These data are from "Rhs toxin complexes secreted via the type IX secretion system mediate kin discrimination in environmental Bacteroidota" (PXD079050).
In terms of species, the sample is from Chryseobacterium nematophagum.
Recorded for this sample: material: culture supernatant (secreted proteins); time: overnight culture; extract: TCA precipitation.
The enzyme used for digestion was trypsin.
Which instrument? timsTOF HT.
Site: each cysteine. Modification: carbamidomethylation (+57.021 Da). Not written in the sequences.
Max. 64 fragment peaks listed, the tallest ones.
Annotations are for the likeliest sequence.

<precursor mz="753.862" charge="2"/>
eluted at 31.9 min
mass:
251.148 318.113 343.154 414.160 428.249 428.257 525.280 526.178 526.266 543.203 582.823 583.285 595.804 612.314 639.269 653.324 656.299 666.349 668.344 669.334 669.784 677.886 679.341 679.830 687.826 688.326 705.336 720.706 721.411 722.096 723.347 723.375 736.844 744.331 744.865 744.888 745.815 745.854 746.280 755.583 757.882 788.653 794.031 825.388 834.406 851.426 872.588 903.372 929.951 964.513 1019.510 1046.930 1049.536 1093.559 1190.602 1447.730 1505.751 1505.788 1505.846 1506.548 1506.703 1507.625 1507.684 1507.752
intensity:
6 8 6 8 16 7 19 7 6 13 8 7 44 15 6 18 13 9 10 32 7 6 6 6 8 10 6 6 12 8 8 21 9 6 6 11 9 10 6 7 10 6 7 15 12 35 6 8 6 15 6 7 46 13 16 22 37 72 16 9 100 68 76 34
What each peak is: y5 at 666.349; y6 +G at 723.375; y7 +Q at 851.426; y8 +I at 964.513; y9 +E at 1093.559; y10 +P at 1190.602; y10(2+) at 595.804; y11(2+) +D at 653.324; b4 at 414.160; b5 +E at 543.203; b6 +I at 656.299; y7-17 at 834.406; b5-17 at 526.178; b6-17 at 639.269; parent-18(2+) at 744.865; parent at 1506.703
First choice: SNDPEIQGYINEK
Posterior probability: 0.99
Modifications: none; Monoisotopic mass: 1505.6998 Da; Explained intensity: 31%; Cleavages seen: 7 of 12; Protein: Gliding motility lipoprotein GldJ (gldJ, A0A3M7TE84); Position in protein: 219-231; Residues whose order the peaks leave open: S1-N2, Y9-K13